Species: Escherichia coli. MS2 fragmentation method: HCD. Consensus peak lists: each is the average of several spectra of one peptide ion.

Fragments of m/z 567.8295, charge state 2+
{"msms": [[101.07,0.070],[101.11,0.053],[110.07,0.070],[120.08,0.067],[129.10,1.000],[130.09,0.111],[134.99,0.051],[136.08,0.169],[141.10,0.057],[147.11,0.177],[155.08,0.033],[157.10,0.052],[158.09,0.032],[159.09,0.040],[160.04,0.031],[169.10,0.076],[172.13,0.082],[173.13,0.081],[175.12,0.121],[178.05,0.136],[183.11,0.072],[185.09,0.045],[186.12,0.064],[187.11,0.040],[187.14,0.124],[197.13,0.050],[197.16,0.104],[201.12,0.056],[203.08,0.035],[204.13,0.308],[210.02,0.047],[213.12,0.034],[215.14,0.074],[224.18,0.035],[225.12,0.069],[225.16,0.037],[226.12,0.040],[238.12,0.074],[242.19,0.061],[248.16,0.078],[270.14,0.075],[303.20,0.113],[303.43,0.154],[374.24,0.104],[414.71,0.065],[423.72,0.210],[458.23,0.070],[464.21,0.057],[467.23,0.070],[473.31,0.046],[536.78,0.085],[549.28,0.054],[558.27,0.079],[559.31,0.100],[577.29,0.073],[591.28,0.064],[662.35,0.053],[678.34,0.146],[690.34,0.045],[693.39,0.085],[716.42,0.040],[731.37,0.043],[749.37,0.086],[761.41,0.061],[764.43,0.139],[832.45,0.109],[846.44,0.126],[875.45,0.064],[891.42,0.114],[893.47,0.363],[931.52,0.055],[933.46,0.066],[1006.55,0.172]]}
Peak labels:
- 147.11: y1
- 204.13: y2
- 303.20: y3
- 374.24: y4
- 473.31: y5
- 693.39: y7
- 764.43: y8
- 893.47: y9
- 1006.55: y10
- 242.19: b2
- 662.35: b6
- 761.41: b7
- 832.45: b8
- 931.52: b9
- 129.10: y1-H2O
- 130.09: y1-NH3
- 186.12: y2-H2O
- 187.11: y2-NH3
- 224.18: b2-H2O
- 225.16: b2-NH3
- 101.11: a1
- 559.31: parent-NH3^2
- 136.08: Imm-Y
Leading candidate: KIEAGYVAVGK, high
Molecular formula: C52H87N13O15
Calculated monoisotopic mass: 1133.6445 Da
Order taken from the database: G5-Y6